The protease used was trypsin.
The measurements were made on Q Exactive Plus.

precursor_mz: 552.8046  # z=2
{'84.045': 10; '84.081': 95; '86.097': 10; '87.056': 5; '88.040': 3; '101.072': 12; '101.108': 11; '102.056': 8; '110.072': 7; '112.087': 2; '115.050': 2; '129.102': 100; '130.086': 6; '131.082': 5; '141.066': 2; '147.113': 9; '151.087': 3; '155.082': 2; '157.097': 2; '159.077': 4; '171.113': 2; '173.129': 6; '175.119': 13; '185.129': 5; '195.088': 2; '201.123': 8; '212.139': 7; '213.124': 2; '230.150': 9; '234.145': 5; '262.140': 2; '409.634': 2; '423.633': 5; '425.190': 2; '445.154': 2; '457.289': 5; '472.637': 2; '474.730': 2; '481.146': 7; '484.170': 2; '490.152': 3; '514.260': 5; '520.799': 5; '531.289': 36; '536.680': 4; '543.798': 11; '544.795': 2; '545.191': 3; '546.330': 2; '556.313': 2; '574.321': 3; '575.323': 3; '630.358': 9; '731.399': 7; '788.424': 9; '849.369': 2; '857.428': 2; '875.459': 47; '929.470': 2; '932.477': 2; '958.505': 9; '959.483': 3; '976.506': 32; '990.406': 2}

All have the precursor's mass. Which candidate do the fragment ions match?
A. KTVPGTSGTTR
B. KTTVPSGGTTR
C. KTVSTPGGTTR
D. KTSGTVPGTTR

Option: D; peptide: KTSGTVPGTTR. Count the b and y ions that match: 4 for A, 4 for B, 4 for C and 9 for D.

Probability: 99%
Peak assignments: 175.119 (y1), 531.289 (y5), 630.358 (y6), 731.399 (y7), 788.424 (y8), 875.459 (y9), 976.506 (y10), 230.150 (b2), 574.321 (b6), 514.260 (y5-NH3), 958.505 (y10-H2O), 959.483 (y10-NH3), 212.139 (b2-H2O), 213.124 (b2-NH3), 556.313 (b6-H2O), 101.108 (a1), 543.798 (prec-H2O 2+), 84.081 (immonium K-NH3), 112.087 (immonium R-NH3)